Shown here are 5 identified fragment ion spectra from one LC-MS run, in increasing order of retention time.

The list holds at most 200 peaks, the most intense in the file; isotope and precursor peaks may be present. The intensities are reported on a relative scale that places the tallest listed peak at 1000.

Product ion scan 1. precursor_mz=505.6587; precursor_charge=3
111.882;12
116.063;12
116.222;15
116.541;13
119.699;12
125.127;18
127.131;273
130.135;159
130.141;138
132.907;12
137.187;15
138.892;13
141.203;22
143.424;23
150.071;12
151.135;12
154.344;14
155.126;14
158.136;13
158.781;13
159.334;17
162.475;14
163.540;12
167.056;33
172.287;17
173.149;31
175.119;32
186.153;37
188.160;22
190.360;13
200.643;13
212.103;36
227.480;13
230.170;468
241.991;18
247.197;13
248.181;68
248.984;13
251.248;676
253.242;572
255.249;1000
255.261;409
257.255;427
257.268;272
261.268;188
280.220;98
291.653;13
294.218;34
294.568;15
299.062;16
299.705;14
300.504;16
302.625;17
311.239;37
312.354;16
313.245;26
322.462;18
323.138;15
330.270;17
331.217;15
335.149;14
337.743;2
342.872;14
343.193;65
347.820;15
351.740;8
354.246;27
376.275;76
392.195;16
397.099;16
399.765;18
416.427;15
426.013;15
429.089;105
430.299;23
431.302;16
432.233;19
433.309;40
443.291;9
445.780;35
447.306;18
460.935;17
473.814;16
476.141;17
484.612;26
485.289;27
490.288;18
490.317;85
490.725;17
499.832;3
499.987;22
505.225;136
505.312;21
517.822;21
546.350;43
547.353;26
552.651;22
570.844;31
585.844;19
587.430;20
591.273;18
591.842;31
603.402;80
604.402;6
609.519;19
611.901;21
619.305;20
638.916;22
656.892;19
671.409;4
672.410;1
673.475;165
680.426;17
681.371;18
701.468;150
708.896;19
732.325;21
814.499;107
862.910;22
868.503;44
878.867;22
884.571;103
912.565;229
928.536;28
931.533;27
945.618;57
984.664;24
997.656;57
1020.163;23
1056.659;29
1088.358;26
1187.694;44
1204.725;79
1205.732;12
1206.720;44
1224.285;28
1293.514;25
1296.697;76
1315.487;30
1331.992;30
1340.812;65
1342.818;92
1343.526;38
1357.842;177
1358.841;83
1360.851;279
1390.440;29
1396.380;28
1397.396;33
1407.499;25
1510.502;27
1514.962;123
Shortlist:
#1 (+229.16)-K(+229.16)NPNLNK(+229.16) [probable, 90%]
Elemental formula: C59[13C]12H122N15[15N]3O17 | Precursor mass error: -0.4 ppm | Cleavages seen: 6 of 6 | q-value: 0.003
Identified fragments:
376.275 y1 +K(+229.16)
490.317 y2 +N
603.402 y3 +L
814.499 y5 +PN
928.536 y6 +N
587.430 b1 +(+229.16)-K(+229.16)
294.218 b1^2
701.468 b2 +N
399.765 b3^2 +P
912.565 b4 +N
673.475 a2
884.571 a4
499.987 p-17^3
1514.962 p
230.170 intact tag
127.131 tag reporter
130.135 tag reporter
130.141 tag reporter
604.402 y3 M+1

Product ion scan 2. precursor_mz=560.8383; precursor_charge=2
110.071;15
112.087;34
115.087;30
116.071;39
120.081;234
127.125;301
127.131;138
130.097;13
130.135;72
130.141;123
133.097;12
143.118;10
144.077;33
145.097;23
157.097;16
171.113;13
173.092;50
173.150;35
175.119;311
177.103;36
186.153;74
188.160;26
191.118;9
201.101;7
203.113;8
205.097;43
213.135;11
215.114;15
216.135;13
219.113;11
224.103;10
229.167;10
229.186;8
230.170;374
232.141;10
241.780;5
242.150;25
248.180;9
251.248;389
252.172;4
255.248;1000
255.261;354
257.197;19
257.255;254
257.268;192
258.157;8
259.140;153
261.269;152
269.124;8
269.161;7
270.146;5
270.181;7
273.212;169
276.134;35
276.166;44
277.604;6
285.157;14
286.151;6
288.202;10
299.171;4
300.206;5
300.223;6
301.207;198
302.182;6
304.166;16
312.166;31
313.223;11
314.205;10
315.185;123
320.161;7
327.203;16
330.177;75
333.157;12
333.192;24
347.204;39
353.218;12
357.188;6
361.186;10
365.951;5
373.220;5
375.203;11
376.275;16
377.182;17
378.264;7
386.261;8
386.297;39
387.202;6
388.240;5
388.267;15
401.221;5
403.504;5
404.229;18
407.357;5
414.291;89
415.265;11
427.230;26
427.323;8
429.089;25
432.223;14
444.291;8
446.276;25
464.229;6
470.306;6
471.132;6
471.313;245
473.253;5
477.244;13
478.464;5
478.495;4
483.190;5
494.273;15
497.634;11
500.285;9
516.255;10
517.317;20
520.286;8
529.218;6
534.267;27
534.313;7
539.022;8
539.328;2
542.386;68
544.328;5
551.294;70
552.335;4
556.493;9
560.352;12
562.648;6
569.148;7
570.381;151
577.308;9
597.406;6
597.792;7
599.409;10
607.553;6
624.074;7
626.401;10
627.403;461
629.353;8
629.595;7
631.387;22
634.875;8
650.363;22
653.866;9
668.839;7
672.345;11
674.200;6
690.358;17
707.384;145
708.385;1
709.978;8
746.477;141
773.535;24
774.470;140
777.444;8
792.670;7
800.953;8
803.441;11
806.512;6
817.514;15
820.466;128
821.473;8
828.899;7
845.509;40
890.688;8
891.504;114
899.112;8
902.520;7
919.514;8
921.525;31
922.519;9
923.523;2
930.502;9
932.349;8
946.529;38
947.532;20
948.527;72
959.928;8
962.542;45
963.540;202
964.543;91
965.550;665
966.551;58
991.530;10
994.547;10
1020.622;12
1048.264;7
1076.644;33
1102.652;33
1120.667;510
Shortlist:
#1 (+229.16)-ALGVGFATR [confident, 99%]
Elemental formula: C48[13C]4H86N13[15N]O13 | Precursor mass error: +1.5 ppm | Cleavages seen: 8 of 8 | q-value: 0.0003
Identified fragments:
175.119 y1 +R
276.166 y2 +T
347.204 y3 +A
494.273 y4 +F
551.294 y5 +G
650.363 y6 +V
707.384 y7 +G
820.466 y8 +L
301.207 b1 +(+229.16)-A
414.291 b2 +L
471.313 b3 +G
570.381 b4 +V
627.403 b5 +G
774.470 b6 +F
845.509 b7 +A
258.157 y2-18
259.140 y2-17
330.177 y3-17
477.244 y4-17
534.267 y5-17
690.358 y7-17
803.441 y8-17
273.212 a1
386.297 a2
542.386 a4
599.409 a5
746.477 a6
817.514 a7
1120.667 p
270.181 internal-LGV
276.134 internal-GFA
304.166 internal-VGF
320.161 internal-FAT
327.203 internal-LGVG
361.186 internal-GVGF
375.203 internal-VGFA
377.182 internal-GFAT
112.087 imm(R-17)
120.081 imm(F)
230.170 intact tag
127.125 tag reporter
127.131 tag reporter
130.135 tag reporter
130.141 tag reporter
708.385 y7 M+1
821.473 y8 M+1

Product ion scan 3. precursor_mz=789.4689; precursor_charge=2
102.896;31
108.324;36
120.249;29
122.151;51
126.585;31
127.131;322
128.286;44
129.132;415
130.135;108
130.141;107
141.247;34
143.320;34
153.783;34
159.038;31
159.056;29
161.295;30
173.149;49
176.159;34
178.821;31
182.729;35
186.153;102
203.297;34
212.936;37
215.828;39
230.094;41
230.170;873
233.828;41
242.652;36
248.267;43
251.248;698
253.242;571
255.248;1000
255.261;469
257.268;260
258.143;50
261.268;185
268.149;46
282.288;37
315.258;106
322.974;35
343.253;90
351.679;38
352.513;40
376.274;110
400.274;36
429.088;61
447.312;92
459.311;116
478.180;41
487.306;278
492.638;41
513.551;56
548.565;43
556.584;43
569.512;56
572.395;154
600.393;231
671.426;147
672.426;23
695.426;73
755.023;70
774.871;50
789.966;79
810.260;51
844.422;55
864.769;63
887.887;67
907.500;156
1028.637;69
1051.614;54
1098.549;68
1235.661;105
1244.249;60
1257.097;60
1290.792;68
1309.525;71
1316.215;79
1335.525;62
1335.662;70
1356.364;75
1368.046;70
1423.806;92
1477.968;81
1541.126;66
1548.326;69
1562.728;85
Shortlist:
#1 (+229.16)-IGSLAPDFTAK(+229.16) [confident, 99%]
Elemental formula: C67[13C]8H122N14[15N]2O20 | Precursor mass error: +0.1 ppm | Cleavages seen: 8 of 10 | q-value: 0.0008
Identified fragments:
376.274 y1 +K(+229.16)
447.312 y2 +A
695.426 y4 +FT
907.500 y6 +PD
343.253 b1 +(+229.16)-I
400.274 b2 +G
487.306 b3 +S
600.393 b4 +L
671.426 b5 +A
315.258 a1
459.311 a3
572.395 a4
230.170 intact tag
127.131 tag reporter
129.132 tag reporter
130.135 tag reporter
130.141 tag reporter
672.426 b5 M+1

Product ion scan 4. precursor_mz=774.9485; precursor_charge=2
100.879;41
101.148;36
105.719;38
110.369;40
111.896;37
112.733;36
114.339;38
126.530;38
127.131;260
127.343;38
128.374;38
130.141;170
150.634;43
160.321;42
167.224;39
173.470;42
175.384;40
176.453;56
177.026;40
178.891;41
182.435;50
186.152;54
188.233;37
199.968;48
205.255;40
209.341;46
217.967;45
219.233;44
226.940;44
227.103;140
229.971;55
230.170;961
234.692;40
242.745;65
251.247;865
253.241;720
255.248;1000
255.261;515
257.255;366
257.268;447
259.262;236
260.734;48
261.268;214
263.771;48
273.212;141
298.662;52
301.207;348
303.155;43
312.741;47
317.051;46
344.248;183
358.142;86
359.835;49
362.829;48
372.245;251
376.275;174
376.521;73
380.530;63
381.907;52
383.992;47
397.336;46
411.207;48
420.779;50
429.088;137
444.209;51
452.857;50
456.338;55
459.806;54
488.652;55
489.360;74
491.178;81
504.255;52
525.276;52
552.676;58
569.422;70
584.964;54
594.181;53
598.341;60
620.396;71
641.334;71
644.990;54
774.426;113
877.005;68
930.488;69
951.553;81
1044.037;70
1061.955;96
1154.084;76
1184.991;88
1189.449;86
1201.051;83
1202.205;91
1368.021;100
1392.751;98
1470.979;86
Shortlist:
#1 (+229.16)-AAPEMISMLK(+229.16) [probable, 90%]
Elemental formula: C63[13C]8H123N13[15N]2O18S2 | Precursor mass error: +0.2 ppm | Cleavages seen: 6 of 9 | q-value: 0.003
Identified fragments:
376.275 y1 +K(+229.16)
489.360 y2 +L
620.396 y3 +M
951.553 y6 +MIS
301.207 b1 +(+229.16)-A
372.245 b2 +A
598.341 b4 +PE
273.212 a1
344.248 a2
230.170 intact tag
127.131 tag reporter
130.141 tag reporter

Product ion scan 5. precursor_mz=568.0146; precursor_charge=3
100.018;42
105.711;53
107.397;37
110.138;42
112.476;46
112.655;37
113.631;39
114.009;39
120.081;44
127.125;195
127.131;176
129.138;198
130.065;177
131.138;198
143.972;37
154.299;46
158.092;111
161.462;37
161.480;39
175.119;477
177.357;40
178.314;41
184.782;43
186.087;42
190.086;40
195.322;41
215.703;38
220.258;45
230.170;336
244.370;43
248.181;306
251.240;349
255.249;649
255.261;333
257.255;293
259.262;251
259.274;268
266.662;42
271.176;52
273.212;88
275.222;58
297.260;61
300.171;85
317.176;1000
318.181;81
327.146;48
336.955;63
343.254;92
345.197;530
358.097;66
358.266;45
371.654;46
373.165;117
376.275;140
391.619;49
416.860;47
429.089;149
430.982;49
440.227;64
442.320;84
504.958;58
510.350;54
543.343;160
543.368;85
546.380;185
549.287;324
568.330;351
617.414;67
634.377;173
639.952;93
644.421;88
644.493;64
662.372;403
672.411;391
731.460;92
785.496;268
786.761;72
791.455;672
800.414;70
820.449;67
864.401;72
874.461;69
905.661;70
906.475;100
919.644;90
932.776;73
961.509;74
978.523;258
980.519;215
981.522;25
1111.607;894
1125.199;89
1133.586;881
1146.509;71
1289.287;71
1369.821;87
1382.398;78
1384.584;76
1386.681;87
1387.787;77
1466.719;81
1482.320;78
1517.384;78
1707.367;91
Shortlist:
#1 (+229.16)-LVTELWNAGIK(+229.16) [probable, 90%]
Elemental formula: C74[13C]8H134N16[15N]2O20 | Precursor mass error: -0.7 ppm | Cleavages seen: 9 of 10 | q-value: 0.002
Identified fragments:
376.275 y1 +K(+229.16)
546.380 y3 +GI
617.414 y4 +A
731.460 y5 +N
343.254 b1 +(+229.16)-L
442.320 b2 +V
543.368 b3 +T
672.411 b4 +E
785.496 b5 +L
358.266 y1-18
644.421 a4
230.170 intact tag
127.125 tag reporter
127.131 tag reporter
129.138 tag reporter
131.138 tag reporter

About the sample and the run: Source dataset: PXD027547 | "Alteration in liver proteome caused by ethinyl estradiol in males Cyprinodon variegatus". Derived from Cyprinodon variegatus. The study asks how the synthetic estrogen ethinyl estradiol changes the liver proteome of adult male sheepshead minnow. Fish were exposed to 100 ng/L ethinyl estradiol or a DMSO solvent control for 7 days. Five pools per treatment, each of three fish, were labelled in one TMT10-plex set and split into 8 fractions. Recorded for this sample: run type: fraction series; material: liver; sex: male; TMT mix: 5 ethinyl estradiol 100 ng/L pools and 5 solvent control (DMSO) pools; time: 7 days exposure. The protease used was trypsin. Mass spectrometer: LTQ Orbitrap Elite.